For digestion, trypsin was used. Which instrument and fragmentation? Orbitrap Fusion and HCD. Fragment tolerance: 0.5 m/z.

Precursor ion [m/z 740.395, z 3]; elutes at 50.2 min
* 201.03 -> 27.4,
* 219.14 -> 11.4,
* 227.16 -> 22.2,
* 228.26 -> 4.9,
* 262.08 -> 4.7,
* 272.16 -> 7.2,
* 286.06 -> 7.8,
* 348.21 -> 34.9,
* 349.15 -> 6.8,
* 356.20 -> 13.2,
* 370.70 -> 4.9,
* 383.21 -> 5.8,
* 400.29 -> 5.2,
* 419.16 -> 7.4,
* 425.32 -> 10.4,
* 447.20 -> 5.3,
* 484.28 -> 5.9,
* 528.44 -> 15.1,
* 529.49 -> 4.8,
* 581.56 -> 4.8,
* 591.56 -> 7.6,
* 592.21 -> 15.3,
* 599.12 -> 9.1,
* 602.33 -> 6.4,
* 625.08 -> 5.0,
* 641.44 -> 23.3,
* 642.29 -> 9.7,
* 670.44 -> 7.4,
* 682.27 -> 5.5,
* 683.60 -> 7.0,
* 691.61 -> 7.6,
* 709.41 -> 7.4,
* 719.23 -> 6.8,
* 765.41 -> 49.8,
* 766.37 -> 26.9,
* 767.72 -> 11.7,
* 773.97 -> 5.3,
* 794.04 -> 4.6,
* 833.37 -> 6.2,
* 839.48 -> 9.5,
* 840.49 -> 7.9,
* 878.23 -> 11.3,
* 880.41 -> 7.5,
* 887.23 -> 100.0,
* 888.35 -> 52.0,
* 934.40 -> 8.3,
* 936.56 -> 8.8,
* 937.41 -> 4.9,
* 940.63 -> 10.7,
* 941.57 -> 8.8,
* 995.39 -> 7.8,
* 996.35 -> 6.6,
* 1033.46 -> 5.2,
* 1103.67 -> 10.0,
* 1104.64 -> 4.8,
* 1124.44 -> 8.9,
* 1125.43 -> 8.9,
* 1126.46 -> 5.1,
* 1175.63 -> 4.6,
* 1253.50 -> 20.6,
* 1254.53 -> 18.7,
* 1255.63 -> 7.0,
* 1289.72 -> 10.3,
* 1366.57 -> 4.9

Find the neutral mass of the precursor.
2218.163 Da, the result of (m/z minus 1.00728) times 3.

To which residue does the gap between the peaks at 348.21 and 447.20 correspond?
Difference 98.99, in line with valine (V) (residue mass 99.07).

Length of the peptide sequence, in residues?
19 residues long.

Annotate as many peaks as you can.
201.03: b(2), 272.16: y(2), 348.21: b(3), 370.70: y(6) 2+, 383.21: y(3)-NH3, 400.29: y(3), 447.20: b(4), 528.44: y(4), 529.49: y(4) iso1, 641.44: y(5), 642.29: y(5) iso1, 709.41: y(12) 2+, 765.41: y(13)-H2O 2+ or y(13)-NH3 2+, 773.97: y(13) 2+, 839.48: y(7), 878.23: y(15)-H2O 2+, 887.23: y(15) 2+, 936.56: y(16) 2+, 940.63: y(8), 1103.67: y(9), 1104.64: y(9) iso1, 1289.72: y(11)

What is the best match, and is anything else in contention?
AEFVPEEKDAYTVVIQKPR, probability 99%

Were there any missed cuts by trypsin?
Total missed: 1 (after K8).

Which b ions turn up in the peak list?
b2, b3 and b4.

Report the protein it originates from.
Patellin-3 (PATL3, Q56Z59), residues 427 to 445; number of other genes with the same peptide: 2.